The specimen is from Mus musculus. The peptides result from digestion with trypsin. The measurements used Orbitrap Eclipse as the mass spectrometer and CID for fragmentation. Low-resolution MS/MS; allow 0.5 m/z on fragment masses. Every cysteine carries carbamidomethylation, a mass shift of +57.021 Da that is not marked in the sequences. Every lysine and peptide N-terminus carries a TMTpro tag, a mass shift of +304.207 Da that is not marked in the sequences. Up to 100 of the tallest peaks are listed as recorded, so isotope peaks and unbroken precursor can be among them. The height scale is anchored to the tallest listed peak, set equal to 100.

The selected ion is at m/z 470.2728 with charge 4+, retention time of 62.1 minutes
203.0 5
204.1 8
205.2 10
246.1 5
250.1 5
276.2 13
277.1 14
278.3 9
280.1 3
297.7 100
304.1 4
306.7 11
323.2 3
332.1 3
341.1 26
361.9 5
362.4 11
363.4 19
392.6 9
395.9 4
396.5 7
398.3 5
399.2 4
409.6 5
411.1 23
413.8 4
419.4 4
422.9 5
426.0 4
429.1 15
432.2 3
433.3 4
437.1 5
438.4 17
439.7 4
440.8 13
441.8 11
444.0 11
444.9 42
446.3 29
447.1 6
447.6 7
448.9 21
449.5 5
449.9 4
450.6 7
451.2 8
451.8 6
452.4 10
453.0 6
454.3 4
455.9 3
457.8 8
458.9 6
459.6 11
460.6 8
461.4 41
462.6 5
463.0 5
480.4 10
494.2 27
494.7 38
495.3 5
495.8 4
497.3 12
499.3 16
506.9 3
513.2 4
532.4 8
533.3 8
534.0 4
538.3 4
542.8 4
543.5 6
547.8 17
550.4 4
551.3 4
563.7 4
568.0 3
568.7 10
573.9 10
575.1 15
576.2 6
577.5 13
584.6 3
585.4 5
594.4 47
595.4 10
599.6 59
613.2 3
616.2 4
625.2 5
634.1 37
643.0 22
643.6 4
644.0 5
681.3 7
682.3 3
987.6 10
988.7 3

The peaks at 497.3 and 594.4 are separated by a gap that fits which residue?
They sit 97.1 apart, and that matches proline (P) (residue mass 97.1).

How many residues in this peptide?
It has 14 residues.

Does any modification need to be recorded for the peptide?
No, there is none to report.

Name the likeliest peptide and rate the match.
GHLLYVPLSPGQHR [99%]

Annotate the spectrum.
306.7 is b3^2, 362.4 is b1, 363.4 is b4^2, 444.9 is b5^2, 446.3 is y8^2, 494.7 is b6^2, 497.3 is y4, 499.3 is b2, 577.5 is y10^2, 594.4 is y5, 595.4 is y5 iso1, 599.6 is b8^2, 634.1 is y11^2, 643.0 is b9^2, 681.3 is y6, 682.3 is y6 iso1, 987.6 is b6, 988.7 is b6 iso1

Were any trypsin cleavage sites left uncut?
No.

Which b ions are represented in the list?
b1, b2, b3, b4, b5, b6, b8 and b9.

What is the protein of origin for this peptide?
Phosphoribosylformylglycinamidine synthase (Pfas, Q5SUR0), residues 848 to 861.